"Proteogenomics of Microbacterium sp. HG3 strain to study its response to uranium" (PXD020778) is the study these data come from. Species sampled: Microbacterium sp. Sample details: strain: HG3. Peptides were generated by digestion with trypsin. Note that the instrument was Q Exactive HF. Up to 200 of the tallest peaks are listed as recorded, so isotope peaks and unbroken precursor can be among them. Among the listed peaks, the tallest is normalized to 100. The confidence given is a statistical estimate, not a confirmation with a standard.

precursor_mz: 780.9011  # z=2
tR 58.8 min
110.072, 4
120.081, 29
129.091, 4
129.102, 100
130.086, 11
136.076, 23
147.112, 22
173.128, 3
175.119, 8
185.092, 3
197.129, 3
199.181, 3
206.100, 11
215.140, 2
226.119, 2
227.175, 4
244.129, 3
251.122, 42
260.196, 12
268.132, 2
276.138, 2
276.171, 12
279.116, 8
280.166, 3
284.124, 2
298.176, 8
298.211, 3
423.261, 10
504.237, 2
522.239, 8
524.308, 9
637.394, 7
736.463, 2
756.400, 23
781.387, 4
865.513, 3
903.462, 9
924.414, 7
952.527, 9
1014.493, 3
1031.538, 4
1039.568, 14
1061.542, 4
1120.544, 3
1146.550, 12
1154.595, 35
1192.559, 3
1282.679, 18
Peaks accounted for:
120.081	Imm-F
129.102	y1-H2O
130.086	y1-NH3
136.076	Imm-Y
147.112	y1
197.129	int LT-H2O
215.140	int LT
244.129	int KD
251.122	a2
260.196	y2
276.171	int FK
279.116	b2
423.261	y3
522.239	b4
524.308	y4
637.394	y5
736.463	y6
865.513	y7
924.414	b8
952.527	y8
1039.568	y9
1120.544	b10-H2O
1154.595	y10
1282.679	y11
Suggested sequence: MFKDSSEVLTYIK
Confidence: 0.99
Mods: none; Elemental formula: C71H113N15O22S; Calculated mass: 1559.7905 Da; Precursor mass error: -1.8 ppm; Source protein: Type I glutamate--ammonia ligase (glnA, A0ACD4BAB0); Stretches of unproven order: M1-F2